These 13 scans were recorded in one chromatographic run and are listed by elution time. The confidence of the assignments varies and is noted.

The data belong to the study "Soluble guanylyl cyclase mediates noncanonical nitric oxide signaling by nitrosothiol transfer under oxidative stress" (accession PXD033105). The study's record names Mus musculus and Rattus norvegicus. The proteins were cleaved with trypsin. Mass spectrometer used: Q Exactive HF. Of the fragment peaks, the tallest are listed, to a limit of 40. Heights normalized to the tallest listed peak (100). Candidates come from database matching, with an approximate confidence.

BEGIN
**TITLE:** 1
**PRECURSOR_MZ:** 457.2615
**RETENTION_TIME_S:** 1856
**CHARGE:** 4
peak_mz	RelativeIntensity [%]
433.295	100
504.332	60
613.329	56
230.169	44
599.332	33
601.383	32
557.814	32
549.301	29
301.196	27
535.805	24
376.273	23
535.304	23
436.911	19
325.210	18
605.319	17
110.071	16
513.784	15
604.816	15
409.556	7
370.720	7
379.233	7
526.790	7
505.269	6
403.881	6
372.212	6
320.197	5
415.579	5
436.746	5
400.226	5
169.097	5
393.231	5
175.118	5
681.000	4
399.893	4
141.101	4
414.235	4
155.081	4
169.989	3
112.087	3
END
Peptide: [TMT6plex]-RRNESPGAQPAGK[TMT6plex]
Confidence: 0.95
Not ruled out: none found
PTMs: a TMT 6/10/11-plex tag on the N-terminus and a TMT 6/10/11-plex tag on K13
Fragment annotation: imm R-NH3 = 112.087, int. PA-CO = 141.101, int. PG = 155.081, int. PA = 169.097, intact tag = 230.169, y4^2 = 301.196, b3-NH3^2 = 320.197, y1 = 376.273, b4^2 = 393.231, y2 = 433.295, b5^2 = 436.746, y3 = 504.332, b7-NH3^2 = 505.269, b7^2 = 513.784, b8^2 = 549.301, y4 = 601.383, b9-NH3^2 = 604.816, b9-NH3^2 isotope = 605.319, b9^2 = 613.329

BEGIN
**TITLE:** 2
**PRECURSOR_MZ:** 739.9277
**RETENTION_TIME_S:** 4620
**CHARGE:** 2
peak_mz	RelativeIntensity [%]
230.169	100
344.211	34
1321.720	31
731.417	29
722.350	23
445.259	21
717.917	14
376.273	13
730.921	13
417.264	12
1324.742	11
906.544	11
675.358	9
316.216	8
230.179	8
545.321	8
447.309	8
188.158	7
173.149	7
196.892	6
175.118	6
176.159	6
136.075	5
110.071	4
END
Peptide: [TMT6plex]-NTQTGTSLAK[TMT6plex]
Confidence: 0.85
Not ruled out: none found
PTMs: a TMT 6/10/11-plex tag on the N-terminus and a TMT 6/10/11-plex tag on K10
Fragment annotation: intact tag = 230.169, a1 = 316.216, b1 = 344.211, y1 = 376.273, a2 = 417.264, b2 = 445.259, y2 = 447.309, a3 = 545.321, parent-H2O^2 = 730.921, parent-NH3^2 = 731.417, y7 = 906.544

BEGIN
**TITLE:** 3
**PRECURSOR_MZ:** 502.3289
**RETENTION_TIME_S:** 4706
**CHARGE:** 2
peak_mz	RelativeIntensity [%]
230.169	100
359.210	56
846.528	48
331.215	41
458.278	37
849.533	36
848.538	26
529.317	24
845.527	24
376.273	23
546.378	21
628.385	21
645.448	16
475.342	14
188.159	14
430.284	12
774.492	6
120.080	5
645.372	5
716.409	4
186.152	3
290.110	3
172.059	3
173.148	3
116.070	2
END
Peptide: none found

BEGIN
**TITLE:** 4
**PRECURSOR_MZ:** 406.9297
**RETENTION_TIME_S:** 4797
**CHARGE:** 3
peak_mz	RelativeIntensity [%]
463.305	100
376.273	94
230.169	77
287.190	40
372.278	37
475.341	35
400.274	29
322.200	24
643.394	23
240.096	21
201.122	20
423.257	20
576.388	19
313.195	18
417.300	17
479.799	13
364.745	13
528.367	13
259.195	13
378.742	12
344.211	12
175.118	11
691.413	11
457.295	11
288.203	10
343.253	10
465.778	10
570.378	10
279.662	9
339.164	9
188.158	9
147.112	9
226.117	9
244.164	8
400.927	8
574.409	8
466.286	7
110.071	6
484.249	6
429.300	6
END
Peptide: no peptide assigned

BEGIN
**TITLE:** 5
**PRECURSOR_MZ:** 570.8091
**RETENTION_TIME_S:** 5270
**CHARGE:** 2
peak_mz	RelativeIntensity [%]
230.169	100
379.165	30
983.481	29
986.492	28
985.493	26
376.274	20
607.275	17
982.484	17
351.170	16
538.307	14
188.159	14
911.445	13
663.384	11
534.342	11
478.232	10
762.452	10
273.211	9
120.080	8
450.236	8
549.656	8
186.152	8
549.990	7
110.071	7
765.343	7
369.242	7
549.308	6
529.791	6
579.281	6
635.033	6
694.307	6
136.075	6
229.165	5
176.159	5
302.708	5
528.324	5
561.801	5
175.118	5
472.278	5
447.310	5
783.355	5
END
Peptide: unknown

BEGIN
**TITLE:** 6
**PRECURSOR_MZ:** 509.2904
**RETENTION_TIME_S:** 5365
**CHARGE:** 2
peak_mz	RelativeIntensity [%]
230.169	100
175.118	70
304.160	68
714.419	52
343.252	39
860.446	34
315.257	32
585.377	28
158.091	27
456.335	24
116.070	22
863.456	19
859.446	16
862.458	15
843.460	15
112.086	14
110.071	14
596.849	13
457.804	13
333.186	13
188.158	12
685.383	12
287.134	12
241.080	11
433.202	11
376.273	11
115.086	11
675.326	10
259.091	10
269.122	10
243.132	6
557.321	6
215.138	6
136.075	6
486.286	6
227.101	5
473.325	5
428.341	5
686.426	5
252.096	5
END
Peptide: no peptide assigned

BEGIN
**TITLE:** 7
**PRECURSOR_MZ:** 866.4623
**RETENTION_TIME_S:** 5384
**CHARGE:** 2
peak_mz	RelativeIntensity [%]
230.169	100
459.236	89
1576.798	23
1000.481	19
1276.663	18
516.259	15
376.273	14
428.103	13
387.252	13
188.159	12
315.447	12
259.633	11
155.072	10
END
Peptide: [TMT6plex]-GGDGQINEQVEK[TMT6plex]
Confidence: 0.85
Not ruled out: none found
PTMs: a TMT 6/10/11-plex tag on the N-terminus and a TMT 6/10/11-plex tag on K12
Fragment annotation: intact tag = 230.169, y1 = 376.273, b3 = 459.236, b4 = 516.259, b8 = 1000.481

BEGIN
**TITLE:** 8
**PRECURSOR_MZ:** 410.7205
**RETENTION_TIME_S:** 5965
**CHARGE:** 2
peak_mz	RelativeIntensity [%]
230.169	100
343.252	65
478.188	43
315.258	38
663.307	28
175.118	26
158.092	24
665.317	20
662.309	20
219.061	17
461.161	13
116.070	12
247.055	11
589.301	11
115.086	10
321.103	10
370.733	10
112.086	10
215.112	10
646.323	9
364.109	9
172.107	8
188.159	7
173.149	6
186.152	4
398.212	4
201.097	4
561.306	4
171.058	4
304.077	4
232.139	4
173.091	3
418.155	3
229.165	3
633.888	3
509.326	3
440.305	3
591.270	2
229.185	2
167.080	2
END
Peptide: no peptide assigned

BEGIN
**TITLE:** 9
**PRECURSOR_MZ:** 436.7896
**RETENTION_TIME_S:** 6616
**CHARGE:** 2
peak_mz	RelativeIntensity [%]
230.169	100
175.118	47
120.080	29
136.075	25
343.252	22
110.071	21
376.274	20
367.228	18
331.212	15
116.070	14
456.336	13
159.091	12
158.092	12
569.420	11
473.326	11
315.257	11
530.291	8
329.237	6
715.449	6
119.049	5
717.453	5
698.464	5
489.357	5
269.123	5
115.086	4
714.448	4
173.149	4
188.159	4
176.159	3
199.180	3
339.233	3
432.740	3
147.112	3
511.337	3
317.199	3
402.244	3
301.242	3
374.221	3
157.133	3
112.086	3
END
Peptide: none found

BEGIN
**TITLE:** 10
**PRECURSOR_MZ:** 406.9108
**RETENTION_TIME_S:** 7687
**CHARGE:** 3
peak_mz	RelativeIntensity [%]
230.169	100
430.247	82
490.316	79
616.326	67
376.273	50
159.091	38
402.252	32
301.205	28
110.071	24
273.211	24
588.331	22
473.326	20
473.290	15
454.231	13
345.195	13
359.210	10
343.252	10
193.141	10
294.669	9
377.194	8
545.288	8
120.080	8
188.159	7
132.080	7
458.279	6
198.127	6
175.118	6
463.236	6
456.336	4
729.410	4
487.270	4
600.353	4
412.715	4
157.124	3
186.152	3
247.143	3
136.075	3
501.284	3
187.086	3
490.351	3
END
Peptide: unknown

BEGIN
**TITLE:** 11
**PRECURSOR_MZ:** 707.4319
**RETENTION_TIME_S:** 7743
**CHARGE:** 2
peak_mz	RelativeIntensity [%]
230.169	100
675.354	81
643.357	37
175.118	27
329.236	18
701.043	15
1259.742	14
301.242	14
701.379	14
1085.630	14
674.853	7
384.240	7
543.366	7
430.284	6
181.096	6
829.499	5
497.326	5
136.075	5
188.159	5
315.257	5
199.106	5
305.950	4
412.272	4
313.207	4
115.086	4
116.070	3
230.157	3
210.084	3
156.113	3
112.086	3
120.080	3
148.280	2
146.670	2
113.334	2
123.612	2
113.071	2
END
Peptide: [TMT6plex]-VTLGTQPTVLR
Confidence: 0.75
Not ruled out: none found
Fragment annotation: imm R-NH3 = 112.086, y1 = 175.118, intact tag = 230.169, a1 = 301.242, b1 = 329.236, b2-H2O = 412.272, b2 = 430.284, b3 = 543.366, b6 = 829.499, y10 = 1085.630

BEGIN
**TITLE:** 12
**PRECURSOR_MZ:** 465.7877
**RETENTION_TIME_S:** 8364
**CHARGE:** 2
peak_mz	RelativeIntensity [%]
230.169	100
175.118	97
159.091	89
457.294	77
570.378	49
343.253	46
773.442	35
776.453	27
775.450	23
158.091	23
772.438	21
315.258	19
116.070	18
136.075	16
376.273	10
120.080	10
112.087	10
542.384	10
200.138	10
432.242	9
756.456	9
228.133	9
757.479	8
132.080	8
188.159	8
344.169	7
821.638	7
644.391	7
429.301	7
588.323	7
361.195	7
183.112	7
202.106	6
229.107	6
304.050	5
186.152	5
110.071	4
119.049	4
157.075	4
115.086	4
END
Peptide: not identified

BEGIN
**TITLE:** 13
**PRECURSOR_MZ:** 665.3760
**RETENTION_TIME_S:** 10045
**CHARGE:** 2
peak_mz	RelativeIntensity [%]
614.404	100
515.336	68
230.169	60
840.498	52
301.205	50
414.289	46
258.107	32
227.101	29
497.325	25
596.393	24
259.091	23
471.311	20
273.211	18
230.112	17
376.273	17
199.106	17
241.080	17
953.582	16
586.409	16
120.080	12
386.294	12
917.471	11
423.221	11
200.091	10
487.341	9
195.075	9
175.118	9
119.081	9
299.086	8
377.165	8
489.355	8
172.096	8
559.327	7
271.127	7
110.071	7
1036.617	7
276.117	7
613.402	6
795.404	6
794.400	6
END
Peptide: none found